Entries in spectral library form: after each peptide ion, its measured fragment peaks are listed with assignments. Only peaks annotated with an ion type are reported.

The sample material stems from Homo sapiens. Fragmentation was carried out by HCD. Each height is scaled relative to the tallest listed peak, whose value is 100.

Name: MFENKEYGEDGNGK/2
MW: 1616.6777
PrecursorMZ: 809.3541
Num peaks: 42
120.083 6 imm(F)
129.104 32 y1-H2O
130.089 5 y1-NH3
136.078 5 imm(Y)
147.115 6 y1
186.126 3 y2-H2O
204.137 29 y2
243.149 13 internal NK
251.125 100 a2
277.122 7 internal FE
279.120 37 b2
318.184 11 y3
358.179 6 y4-NH3
372.193 6 internal ENK
375.205 46 y4
391.167 4 internal FEN
408.165 20 b3
473.206 4 y5-NH3
490.232 20 y5
522.212 12 b4
619.279 5 y6
633.282 5 b5-NH3
650.305 12 b5
661.304 7 y12-H2O^2
676.302 51 y7
743.839 5 y13^2
761.348 5 b6-H2O
762.323 13 b6-NH3
779.344 23 b6
800.852 7 p-NH3^2
839.366 57 y8
942.411 13 b7
950.401 5 y9-H2O
951.408 6 y9-H2O 13C
968.408 51 y9
1096.509 15 y10
1193.527 6 y11-NH3
1210.554 16 y11
1226.494 4 b10-NH3
1243.508 6 b10
1322.580 6 y12-NH3
1339.597 16 y12
Confidence in the match: 99%

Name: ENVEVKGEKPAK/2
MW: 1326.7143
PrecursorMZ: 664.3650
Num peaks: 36
129.103 43 y1-H2O
130.086 7 y1-NH3
141.102 4 internal PA-CO
147.113 20 y1
169.097 3 internal PA
186.124 4 internal KG
201.124 3 y2-NH3
214.119 3 internal NV
218.150 13 y2
226.083 29 b2-H2O
228.171 6 internal VK
229.118 8 internal VE
244.093 61 b2
315.167 8 a3
315.202 83 y3
325.151 38 b3-H2O
328.188 3 internal VEV
343.160 36 b3
454.192 19 b4-H2O
472.205 32 b4
484.283 5 y9-H2O^2
484.779 5 y9-NH3^2
542.823 24 y10^2
571.270 12 b5
599.847 24 y11^2
611.351 14 y6-H2O
629.362 65 y6
655.360 100 p-H2O^2
757.456 58 y7
856.526 44 y8
885.435 16 b8
985.569 45 y9
995.523 4 b9-H2O
1013.528 6 b9
1084.626 5 y10
1181.616 6 b11
Confidence in the match: 99%

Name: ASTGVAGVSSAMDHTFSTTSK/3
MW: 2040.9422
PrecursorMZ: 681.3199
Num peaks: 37
110.071 7 imm(H)
129.102 25 y1-H2O
131.081 9 a2
147.113 11 y1
157.097 9 internal GV
159.076 20 b2
228.134 13 internal GVA
234.144 16 y2
240.134 19 internal TGV-H2O
242.113 19 b3-H2O
258.144 17 internal TGV
299.134 19 b4-H2O
317.144 13 b4
317.182 7 y3-H2O
388.220 12 a5
398.203 9 b5-H2O
416.215 8 b5
523.271 9 y5
656.790 12 y12^2
670.339 11 y6
691.306 9 y13-H2O^2
700.310 47 y13^2
749.843 12 y14^2
769.348 9 y15-H2O^2
771.385 15 y7
778.355 64 y15^2
804.862 12 y16-H2O^2
813.874 100 y16^2
817.403 32 b10
863.407 10 y17^2
891.917 20 y18^2
908.446 15 y8
1023.475 15 y9
1154.519 14 y10
1225.552 11 y11
1312.590 11 y12
1399.608 16 y13
Confidence in the match: 99%